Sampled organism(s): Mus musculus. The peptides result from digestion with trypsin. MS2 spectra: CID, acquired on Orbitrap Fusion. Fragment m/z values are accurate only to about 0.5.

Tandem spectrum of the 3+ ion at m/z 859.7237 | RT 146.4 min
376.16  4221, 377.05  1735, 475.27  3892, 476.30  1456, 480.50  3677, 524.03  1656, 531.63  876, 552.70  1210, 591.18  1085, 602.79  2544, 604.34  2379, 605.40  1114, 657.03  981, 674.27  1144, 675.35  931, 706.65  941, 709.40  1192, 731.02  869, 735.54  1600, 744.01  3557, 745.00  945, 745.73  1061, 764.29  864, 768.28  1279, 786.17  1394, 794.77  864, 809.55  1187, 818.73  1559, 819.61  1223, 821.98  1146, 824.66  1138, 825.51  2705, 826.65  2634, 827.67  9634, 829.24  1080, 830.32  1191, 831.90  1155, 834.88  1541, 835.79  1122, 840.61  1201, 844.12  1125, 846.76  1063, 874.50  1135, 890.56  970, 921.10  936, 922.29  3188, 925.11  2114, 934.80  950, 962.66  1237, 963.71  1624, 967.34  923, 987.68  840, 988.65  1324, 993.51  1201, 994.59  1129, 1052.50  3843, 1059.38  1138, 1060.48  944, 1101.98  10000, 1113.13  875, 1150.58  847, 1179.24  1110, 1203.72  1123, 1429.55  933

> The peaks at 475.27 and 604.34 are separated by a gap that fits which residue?
The spacing comes out at 129.07. That corresponds to glutamate (E), residue mass 129.04.

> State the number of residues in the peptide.
Peptide length = 18 residues.

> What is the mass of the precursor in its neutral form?
By the relation M = (m/z − 1.00728) × 3, M is 2576.149 Da.

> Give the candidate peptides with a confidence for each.
#1 (+229.16)-ETDVAEDDVDS(+79.97)VEEMEVK(+229.16) [0.99]

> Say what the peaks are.
y1: 376.16
y2: 475.27
b14++: 922.29
y3: 604.34
y4: 735.54
y2 13C: 476.30
y6: 993.51
b4: 674.27
y16++: 1059.38
b6: 874.50
y3 13C: 605.40
y11++: 794.77
b15++: 987.68

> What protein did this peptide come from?
Pre-rRNA-processing protein TSR2 homolog (Tsr2, H7BWY8), residues 133 to 150.